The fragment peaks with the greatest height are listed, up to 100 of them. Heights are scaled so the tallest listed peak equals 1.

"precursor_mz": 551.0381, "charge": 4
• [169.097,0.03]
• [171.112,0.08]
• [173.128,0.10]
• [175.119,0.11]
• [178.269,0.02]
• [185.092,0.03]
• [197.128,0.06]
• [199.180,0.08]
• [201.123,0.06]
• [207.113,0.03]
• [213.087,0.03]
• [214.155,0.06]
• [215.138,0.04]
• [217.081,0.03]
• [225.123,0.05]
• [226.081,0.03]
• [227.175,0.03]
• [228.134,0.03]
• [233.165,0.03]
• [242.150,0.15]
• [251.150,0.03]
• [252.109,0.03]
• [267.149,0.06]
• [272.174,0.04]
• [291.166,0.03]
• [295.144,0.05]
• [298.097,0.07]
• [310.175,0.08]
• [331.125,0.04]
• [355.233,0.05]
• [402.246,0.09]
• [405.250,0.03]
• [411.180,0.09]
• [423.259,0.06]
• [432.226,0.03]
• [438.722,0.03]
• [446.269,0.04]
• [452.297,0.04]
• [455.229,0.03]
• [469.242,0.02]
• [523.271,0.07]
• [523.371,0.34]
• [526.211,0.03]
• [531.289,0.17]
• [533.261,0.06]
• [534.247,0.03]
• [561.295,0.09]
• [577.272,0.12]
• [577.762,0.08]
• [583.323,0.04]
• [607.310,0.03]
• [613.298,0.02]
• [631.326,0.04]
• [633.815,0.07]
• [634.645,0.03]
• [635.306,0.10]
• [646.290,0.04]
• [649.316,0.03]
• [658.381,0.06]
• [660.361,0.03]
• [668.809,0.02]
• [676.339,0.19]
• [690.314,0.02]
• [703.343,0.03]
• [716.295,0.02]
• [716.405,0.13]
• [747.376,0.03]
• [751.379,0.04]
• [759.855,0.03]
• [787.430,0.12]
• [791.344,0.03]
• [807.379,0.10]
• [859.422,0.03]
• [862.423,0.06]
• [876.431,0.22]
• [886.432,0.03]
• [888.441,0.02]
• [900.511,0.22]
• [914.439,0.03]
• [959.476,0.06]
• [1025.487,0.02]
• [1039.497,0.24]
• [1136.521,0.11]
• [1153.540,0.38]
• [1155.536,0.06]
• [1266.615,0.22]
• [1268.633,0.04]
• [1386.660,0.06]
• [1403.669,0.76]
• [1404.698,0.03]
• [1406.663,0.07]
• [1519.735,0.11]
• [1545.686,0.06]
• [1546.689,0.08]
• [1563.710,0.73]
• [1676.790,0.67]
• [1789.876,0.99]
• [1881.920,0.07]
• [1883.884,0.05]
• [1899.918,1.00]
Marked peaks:
b2 171.112
y1 175.119
II-CO internal 199.180
IQ-CO internal 214.155
II internal 227.175
LN internal 228.134
IQ internal 242.150
HL internal 251.150
C[Carbamidomethyl]H internal 298.097
IIQ internal 355.233
y3 402.246
LC[Carbamidomethyl]H internal 411.180
y6++ 438.722
y4 531.289
y8++ 577.272
y9++ 633.815
b16+++ 676.339
y5 716.405
y6 876.431
y13-H2O++ 886.432
y14++ 959.476
y7 1039.497
y8-NH3 1136.521
y8 1153.540
y9 1266.615
y10-NH3 1386.660
y10 1403.669
y11-H2O 1545.686
y11-NH3 1546.689
y11 1563.710
y12 1676.790
y13 1789.876
y14-H2O 1899.918
Peptide matches:
#1 GIIQLLC[Carbamidomethyl]HLNYC[Carbamidomethyl]K[Carbamidomethyl]EQVR	0.90
Modifications: carbamidomethylation on C7, carbamidomethylation on C12 and carbamidomethylation on K13 | Chemical formula: C95H157N29O27S2 | Theoretical neutral mass: 2200.1245 Da | Precursor mass error: -0.6 ppm | Cleavages seen: 14 of 16 | Residues whose order the peaks leave open: G1-I2, Q15-V16

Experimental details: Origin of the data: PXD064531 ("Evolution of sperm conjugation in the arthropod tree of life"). Sample details: organism: Cuerna striata; material: spermatostyles (pooled from several males); extract: SDS-PAGE gel slice, in-gel tryptic digest; fraction: gel slice 3. Digestion protease: trypsin. Acquisition was done on Orbitrap Fusion Lumos.